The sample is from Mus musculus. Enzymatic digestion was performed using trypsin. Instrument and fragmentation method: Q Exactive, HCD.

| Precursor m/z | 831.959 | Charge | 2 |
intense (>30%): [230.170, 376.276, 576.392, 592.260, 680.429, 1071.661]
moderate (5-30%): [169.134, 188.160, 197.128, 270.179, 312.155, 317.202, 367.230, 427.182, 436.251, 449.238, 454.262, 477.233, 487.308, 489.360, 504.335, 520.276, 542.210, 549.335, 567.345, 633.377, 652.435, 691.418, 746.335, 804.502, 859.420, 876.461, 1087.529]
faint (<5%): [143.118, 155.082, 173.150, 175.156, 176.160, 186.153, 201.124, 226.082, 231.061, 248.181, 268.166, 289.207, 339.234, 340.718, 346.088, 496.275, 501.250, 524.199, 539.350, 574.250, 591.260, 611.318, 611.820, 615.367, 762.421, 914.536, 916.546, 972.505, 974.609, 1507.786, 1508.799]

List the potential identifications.
- (tmt)-SC(cam)DPGLIDSLK(tmt) (0.99)

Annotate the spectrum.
[(376.276, "y1"), (489.360, "y2"), (576.392, "y3"), (691.418, "y4"), (804.502, "y5"), (974.609, "y7"), (1071.661, "y8"), (317.202, "b1"), (477.233, "b2"), (592.260, "b3"), (746.335, "b5"), (859.420, "b6"), (972.505, "b7"), (1087.529, "b8"), (574.250, "b3-H2O"), (289.207, "a1"), (449.238, "a2"), (155.082, "int. PG"), (201.124, "int. SL"), (268.166, "int. PGL"), (496.275, "int. PGLID"), (230.170, "cleaved tag")]

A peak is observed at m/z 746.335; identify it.
At m/z 746.335 the ion is b5, which denotes the first 5 residues (SCDPG), charge 1+.

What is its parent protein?
Alpha-protein kinase 3 (Alpk3, Q924C5), residues 950 to 960.

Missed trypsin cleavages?
No missed cleavages.

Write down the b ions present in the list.
b1, b2, b3, b5, b6, b7 and b8.